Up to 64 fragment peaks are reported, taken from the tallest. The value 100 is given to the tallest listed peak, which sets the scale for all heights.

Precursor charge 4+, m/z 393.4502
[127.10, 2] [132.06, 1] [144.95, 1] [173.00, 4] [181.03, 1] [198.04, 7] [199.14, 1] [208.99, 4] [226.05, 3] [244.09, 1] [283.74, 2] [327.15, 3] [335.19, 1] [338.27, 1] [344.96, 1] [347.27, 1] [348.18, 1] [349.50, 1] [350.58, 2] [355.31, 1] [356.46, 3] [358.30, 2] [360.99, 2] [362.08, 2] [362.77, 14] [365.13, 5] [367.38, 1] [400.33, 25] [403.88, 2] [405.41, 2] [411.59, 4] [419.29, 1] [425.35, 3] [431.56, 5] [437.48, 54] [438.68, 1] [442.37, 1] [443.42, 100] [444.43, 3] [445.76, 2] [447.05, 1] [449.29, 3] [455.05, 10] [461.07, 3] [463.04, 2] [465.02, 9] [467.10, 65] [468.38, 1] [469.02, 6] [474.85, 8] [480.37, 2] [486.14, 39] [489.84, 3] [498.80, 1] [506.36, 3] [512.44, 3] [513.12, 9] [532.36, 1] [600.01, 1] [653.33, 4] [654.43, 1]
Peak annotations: 173.00 = b2; 226.05 = b3-H2O; 400.33 = y9³⁺; 443.42 = y10³⁺; 465.02 = y7²⁺; 467.10 = y11³⁺; 486.14 = y12³⁺; 506.36 = y4; 653.33 = y5; 654.43 = y5 13C
Top hit: DGAENRFKFSRML (secure)
Modifications: none
Molecular formula: C68H107N21O20S
Precursor error: -0.3 ppm
Share of listed intensity explained: 56%
Cleavages seen: 7 of 12
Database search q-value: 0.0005
Order not shown by the fragments: N5-R6, F7-K8, S10-L13

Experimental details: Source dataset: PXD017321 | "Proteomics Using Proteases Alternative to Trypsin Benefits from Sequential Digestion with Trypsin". organism=Schizosaccharomyces pombe OY26. The peptide ions were fragmented by CID; the mass spectrometer was LTQ Orbitrap Elite. MS2 resolution: low (0.5 m/z tolerance).